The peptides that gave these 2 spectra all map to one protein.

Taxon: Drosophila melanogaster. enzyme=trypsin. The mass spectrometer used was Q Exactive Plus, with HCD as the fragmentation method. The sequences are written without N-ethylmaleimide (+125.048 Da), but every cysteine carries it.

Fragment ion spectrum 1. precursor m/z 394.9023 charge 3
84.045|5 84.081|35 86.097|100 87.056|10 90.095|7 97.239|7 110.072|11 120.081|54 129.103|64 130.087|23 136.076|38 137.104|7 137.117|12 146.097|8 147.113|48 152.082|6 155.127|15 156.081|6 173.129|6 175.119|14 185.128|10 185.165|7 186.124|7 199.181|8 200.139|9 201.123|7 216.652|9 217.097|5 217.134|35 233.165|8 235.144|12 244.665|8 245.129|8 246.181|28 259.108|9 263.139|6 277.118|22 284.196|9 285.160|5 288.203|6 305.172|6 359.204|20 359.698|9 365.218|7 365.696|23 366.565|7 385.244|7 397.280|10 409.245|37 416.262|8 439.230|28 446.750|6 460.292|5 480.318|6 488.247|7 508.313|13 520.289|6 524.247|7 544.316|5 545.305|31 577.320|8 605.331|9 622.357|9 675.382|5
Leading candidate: AKLFTNVYVK, very high, 99%
Labelled peaks:
| m/z | ion |
|---|---|
| 84.081 | Imm-K-NH3 |
| 86.097 | Imm-L/I |
| 87.056 | Imm-N |
| 120.081 | Imm-F |
| 129.103 | y1-H2O |
| 130.087 | y1-NH3 |
| 136.076 | Imm-Y |
| 147.113 | y1 |
| 200.139 | b2 |
| 246.181 | y2 |
| 409.245 | y3 |
| 460.292 | b4 |
| 508.313 | y4 |
| 544.316 | b5-NH3 |
| 605.331 | y5-NH3 |
| 622.357 | y5 |
| 675.382 | b6 |

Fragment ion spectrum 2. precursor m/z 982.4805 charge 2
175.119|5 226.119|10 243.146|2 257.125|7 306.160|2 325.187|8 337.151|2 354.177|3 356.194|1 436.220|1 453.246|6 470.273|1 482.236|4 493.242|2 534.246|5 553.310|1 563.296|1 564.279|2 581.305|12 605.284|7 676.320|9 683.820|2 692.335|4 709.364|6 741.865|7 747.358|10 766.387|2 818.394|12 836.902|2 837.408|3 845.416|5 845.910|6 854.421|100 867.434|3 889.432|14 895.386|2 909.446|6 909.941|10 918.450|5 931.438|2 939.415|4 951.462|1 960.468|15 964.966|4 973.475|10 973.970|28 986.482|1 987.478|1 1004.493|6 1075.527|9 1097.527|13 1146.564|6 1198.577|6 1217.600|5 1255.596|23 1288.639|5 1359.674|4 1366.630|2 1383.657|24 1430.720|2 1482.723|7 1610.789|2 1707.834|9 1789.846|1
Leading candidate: GAQPQVQGTHAAAAAANNMR, very high, 99%
Labelled peaks:
| m/z | ion |
|---|---|
| 175.119 | y1 |
| 226.119 | internal QP |
| 257.125 | b3 |
| 306.160 | y2 |
| 325.187 | internal PQV |
| 337.151 | b4-NH3 |
| 354.177 | b4 |
| 356.194 | internal QVQ |
| 453.246 | internal QPQV |
| 482.236 | b5 |
| 534.246 | y4 |
| 553.310 | a6 |
| 563.296 | b6-H2O |
| 564.279 | b6-NH3 |
| 581.305 | b6 |
| 605.284 | y5 |
| 676.320 | y6 |
| 683.820 | y14-NH3 2+ |
| 692.335 | y14 2+ |
| 709.364 | b7 |
| 741.865 | y15 2+ |
| 747.358 | y7 |
| 766.387 | b8 |
| 818.394 | y8 |
| 845.416 | y17-H2O 2+ |
| 845.910 | y17-NH3 2+ |
| 854.421 | y17 2+ |
| 867.434 | b9 |
| 889.432 | y9 |
| 909.446 | y18-H2O 2+ |
| 909.941 | y18-NH3 2+ |
| 918.450 | y18 2+ |
| 960.468 | y10 |
| 973.475 | precursor-H2O 2+ |
| 973.970 | precursor-NH3 2+ |
| 986.482 | b10-H2O |
| 987.478 | b10-H2O 13C |
| 1004.493 | b10 |
| 1075.527 | b11 |
| 1097.527 | y11 |
| 1146.564 | b12 |
| 1198.577 | y12 |
| 1217.600 | b13 |
| 1255.596 | y13 |
| 1288.639 | b14 |
| 1359.674 | b15 |
| 1366.630 | y14-NH3 |
| 1383.657 | y14 |
| 1430.720 | b16 |
| 1482.723 | y15 |
| 1610.789 | y16 |
| 1707.834 | y17 |
| 1789.846 | b19 |

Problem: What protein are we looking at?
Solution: Polyadenylate-binding protein (pAbp, P21187).

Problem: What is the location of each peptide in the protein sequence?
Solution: AKLFTNVYVK (179-188), GAQPQVQGTHAAAAAANNMR (469-488).

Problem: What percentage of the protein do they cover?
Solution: 5% (30 of 634 residues).